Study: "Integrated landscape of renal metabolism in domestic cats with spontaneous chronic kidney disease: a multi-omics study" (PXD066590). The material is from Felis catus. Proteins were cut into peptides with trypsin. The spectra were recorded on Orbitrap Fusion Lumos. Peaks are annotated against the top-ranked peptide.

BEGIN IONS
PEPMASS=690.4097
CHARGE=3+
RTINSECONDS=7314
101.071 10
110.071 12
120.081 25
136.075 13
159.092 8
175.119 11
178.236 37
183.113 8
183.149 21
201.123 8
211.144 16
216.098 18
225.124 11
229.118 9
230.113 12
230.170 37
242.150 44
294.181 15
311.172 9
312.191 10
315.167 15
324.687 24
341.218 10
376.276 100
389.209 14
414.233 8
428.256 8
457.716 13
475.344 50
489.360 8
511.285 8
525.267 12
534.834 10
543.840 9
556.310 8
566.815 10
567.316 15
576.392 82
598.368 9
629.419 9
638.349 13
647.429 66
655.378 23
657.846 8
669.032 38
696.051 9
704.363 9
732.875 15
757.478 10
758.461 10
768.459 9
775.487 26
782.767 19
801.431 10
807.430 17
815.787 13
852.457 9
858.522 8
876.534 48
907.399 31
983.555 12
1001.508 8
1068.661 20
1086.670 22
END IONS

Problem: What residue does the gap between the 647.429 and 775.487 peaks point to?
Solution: The gap equals 128.058 and corresponds to glutamine (Q), which has a residue mass of 128.059.

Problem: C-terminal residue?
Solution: Lysine [K].

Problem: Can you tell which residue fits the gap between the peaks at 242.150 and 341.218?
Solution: The interval measures 99.068 and matches valine (V), residue mass 99.068.

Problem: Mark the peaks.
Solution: y1 (376.276), y2 (475.344), y3 (576.392), y4 (647.429), y5 (775.487), y6 (876.534), y8 (1086.670), y8^2 (543.840), b2 (242.150), b3 (341.218), b5 (556.310), b6 (655.378), b7 (768.459), b9 (983.555), y4-H2O (629.419), y5-H2O (757.478), y5-NH3 (758.461), y6-H2O (858.522), y8-H2O (1068.661), y8-H2O^2 (534.834), b2-NH3 (225.124), b6-NH3 (638.349), VT-H2O internal (183.113), PL-CO internal (183.149), VT internal (201.123), PL internal (211.144), TN internal (216.098), TQ internal (230.113), PLT-H2O internal (294.181), PLT internal (312.191), VTN internal (315.167), VTNV internal (414.233), PLTQA internal (511.285), Imm-Q (101.071), intact tag (230.170)

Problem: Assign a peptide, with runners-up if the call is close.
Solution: LQVTNVLSQPLTQATVK(+229.16)
Est. probability: 0.99
Close rivals: nothing close

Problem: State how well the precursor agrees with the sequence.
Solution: The expected m/z is 690.4104, making the error -1.1 ppm.